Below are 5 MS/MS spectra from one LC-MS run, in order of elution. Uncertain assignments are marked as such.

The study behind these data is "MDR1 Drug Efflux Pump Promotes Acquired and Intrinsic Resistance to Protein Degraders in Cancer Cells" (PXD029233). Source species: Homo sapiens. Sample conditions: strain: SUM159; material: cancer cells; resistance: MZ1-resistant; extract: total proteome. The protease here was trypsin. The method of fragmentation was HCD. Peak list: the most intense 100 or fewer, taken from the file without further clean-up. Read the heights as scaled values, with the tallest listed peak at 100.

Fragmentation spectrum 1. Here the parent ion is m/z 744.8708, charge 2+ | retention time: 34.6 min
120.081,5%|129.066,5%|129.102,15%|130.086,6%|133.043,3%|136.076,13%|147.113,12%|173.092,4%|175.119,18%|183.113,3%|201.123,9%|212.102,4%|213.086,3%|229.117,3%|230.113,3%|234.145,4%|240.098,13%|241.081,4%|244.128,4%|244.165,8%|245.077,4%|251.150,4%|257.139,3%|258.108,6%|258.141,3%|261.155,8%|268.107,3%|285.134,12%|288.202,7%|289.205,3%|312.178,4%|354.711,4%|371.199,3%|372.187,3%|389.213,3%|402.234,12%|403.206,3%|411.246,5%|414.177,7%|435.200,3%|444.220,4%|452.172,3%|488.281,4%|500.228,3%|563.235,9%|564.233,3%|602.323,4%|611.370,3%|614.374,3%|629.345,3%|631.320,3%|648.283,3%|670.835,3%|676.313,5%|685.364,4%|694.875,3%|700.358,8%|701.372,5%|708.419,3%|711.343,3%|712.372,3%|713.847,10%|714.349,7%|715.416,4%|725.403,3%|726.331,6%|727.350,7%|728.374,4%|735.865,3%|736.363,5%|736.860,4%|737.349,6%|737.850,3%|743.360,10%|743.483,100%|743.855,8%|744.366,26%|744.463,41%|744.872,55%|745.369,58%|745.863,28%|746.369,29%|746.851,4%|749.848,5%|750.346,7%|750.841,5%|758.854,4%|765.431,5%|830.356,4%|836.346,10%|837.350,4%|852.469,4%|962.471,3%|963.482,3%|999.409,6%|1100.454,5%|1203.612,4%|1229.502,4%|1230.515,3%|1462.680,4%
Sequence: FHELM(ox)SQLQNPK selected as M+1 (75%)
Fragment annotation: parent++ 2nd isotope 745.369, parent++ isotope 744.872, parent++ 744.366, y1-H2O+ 129.102, b2+ 285.134, y1+ 147.113, y2+ 244.165, b3+ 414.177, y1-NH3+ 130.086, immonium F 120.081, y10+ 1203.612, parent-CH4SO++ 712.372, y11++ 670.835, a2+ 257.139

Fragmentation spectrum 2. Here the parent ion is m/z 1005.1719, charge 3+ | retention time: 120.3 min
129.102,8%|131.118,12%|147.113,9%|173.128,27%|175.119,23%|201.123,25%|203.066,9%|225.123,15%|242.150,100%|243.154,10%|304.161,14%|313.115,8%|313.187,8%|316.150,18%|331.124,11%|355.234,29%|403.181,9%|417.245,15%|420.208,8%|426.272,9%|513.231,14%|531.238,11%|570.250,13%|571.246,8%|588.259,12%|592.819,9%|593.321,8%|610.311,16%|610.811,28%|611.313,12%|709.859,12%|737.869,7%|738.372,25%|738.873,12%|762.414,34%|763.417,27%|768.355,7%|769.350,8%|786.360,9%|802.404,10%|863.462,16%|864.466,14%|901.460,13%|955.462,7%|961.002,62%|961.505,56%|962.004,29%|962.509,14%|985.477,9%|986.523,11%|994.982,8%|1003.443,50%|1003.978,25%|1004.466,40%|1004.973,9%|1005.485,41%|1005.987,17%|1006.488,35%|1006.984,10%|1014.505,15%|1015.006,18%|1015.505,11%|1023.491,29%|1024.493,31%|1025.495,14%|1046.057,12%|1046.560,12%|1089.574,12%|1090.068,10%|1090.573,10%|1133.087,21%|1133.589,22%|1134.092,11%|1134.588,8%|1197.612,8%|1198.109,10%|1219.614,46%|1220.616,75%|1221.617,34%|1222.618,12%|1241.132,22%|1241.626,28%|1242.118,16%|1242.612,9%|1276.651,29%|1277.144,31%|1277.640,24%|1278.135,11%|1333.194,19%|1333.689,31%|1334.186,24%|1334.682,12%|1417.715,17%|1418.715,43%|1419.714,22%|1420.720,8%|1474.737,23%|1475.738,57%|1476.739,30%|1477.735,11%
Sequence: IQIASESSGIPERP(ox)C(cam)VLTGTPESIEQAK (20%); or IQIASESSGIP(ox)ERPC(cam)VLTGTPESIEQAK (20%)
The doubt is over which residue is modified.
Fragment annotation (best match): b2+ 242.150, b3+ 355.234, y2-NH3+ 201.123, y18++ isotope 1015.006, y18++ 1014.505, b2-NH3+ 225.123, y8+ 901.460, b10+ 986.523, y18++ 2nd isotope 1015.505, b2+ isotope 243.154, y1+ 147.113, y9-NH3+ 985.477, b4+ 426.272, y1-H2O+ 129.102, internal QIA 313.187

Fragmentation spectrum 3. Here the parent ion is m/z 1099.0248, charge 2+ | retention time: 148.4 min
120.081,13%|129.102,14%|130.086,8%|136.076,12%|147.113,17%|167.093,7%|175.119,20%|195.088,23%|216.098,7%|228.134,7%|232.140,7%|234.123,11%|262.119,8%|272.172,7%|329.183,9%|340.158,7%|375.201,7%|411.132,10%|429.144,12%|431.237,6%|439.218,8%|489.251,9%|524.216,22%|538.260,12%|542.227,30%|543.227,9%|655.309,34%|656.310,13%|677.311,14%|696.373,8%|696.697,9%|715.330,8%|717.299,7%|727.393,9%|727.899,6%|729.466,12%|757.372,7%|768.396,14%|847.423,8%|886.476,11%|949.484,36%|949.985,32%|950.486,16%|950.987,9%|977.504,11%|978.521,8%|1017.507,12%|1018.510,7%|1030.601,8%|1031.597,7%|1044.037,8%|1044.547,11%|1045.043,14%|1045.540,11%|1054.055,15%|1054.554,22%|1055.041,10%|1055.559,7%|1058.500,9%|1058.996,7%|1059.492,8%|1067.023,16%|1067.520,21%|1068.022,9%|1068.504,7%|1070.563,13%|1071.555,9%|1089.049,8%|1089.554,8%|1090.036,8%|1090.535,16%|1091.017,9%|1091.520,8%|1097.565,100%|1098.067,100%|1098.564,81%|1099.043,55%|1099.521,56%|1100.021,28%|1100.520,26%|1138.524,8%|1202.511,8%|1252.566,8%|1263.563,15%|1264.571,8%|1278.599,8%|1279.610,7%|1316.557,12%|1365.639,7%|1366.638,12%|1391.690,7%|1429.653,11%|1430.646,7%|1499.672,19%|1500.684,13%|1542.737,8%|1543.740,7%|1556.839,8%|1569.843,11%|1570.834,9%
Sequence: C(pyrocam)SPTLLLLNGQAAC(cam)HM(ox)AQGR (70%)
Fragment annotation: b6+ 655.309, b5+ 542.227, b5-H2O+ 524.216, parent-CH4SO++ isotope 1067.520, y1+ 175.119, parent-CH4SO++ 1067.023, b7+ 768.396, b6+ isotope 656.310, b4+ 429.144, y12+ 1316.557, y13+ 1429.653, b9-H2O+ 977.504, b4-H2O+ 411.132, parent-CH4SO++ 2nd isotope 1068.022, b5+ isotope 543.227, y6+ 715.330, y14+ 1542.737, y11+ 1202.511, y12-CH4SO+ 1252.566, y11-CH4SO+ 1138.524, y13+ isotope 1430.646, y14+ isotope 1543.740, y2+ 232.140, y13-CH4SO+ 1365.639, y4+ 431.237

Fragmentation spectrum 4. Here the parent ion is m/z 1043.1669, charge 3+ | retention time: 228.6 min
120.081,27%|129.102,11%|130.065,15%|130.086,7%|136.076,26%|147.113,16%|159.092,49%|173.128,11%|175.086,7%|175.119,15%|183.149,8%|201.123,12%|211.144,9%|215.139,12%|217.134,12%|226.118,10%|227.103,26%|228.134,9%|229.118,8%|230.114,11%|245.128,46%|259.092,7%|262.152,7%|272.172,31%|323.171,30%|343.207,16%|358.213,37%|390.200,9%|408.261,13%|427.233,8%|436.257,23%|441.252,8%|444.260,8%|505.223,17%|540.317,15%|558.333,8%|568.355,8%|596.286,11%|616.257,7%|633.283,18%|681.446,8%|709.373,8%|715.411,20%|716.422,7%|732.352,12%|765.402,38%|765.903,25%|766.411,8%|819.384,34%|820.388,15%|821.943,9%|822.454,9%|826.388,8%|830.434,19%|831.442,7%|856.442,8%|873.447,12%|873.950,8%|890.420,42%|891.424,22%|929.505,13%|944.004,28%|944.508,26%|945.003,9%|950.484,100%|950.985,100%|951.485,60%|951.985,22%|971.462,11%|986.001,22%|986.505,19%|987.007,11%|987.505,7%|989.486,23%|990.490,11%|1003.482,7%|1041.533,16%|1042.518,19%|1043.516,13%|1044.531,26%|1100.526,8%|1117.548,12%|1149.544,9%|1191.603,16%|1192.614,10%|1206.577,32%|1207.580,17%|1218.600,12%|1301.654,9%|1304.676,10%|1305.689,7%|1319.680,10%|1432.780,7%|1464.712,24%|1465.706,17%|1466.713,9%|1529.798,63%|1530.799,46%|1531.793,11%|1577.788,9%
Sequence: ELPEPLM(ox)TFNLYEEWTQVASVQDQDK selected as M+1 (95%)
Calculated mass: 3125.4539 Da | Protein's organism: Homo sapiens | Order not shown by the fragments: E1-M7, F9-L11, E13-W15, Q24-D25
Fragment annotation: immonium W 159.092, y8+ 890.420, y7+ 819.384, immonium F 120.081, immonium Y 136.076, b12+ 1464.712, y9+ 989.486, y8+ isotope 891.424, y5+ 633.283, y4+ 505.223, b12+ isotope 1465.706, y1+ 147.113, y7+ isotope 820.388, y11+ 1218.600, a2+ 215.139, y6+ 732.352, y10+ 1117.548, y9-H2O+ 971.462, y9+ isotope 990.490, y1-H2O+ 129.102, b11+ 1301.654, y3+ 390.200, b12+ 2nd isotope 1466.713, y18++ 1100.526, b7+ 826.388, y5-NH3+ 616.257, y1-NH3+ 130.086

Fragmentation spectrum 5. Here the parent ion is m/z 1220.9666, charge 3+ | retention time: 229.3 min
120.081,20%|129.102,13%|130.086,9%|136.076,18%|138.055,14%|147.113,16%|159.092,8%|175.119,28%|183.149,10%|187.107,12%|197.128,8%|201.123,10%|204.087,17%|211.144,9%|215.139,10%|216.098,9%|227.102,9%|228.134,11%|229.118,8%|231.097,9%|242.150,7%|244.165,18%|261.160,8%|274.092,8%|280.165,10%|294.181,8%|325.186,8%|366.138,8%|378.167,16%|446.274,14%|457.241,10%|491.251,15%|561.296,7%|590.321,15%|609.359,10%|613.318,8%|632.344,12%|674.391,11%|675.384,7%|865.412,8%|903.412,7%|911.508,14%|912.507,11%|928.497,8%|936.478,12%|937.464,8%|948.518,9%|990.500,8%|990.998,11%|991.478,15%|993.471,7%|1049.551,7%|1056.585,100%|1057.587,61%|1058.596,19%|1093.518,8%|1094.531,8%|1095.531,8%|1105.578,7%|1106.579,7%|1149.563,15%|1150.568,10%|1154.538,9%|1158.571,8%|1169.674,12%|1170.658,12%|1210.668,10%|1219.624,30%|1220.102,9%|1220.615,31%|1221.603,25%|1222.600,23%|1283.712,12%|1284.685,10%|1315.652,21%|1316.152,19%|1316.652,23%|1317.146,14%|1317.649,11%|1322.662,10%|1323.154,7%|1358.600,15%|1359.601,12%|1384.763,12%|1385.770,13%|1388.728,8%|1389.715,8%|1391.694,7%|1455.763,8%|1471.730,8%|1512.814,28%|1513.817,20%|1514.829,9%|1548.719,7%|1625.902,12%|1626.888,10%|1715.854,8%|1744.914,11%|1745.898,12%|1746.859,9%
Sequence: TEFLVQM(ox)QGVGNNNDGTLVLGATNIPWVLDSAIR selected as M+2 (80%); or TEFLVQM(ox)QGVGNNN(deam)DGTLVLGATNIPWVLDSAIR selected as M+1 (5%); or TEFLVQM(ox)QGVGNN(deam)NDGTLVLGATNIPWVLDSAIR selected as M+1 (5%); or TEFLVQM(ox)QGVGN(deam)NNDGTLVLGATNIPWVLDSAIR selected as M+1 (5%)
The extra dalton could be deamidation or an isotope peak.
Protein's organism: Homo sapiens
Fragment annotation (best match): y9+ 1056.585, y9+ isotope 1057.587, y1+ 175.119, y14+ 1512.814, immonium F 120.081, y14+ isotope 1513.817, y9+ 2nd isotope 1058.596, b3+ 378.167, b10+ 1149.563, b4+ 491.251, b5+ 590.321, y4+ 446.274, y12+ isotope 1385.770, y15+ 1625.902, y12+ 1384.763, y10+ 1169.674, y11+ 1283.712, y6+ 674.391, b10+ isotope 1150.568, b2+ 231.097, y14+ 2nd isotope 1514.829, internal NIP 325.186, y27-H2O++ 1388.728, immonium W 159.092, b7+ 865.412, y5+ 561.296, b8+ 993.471, b14+ 1548.719, internal LGA 242.150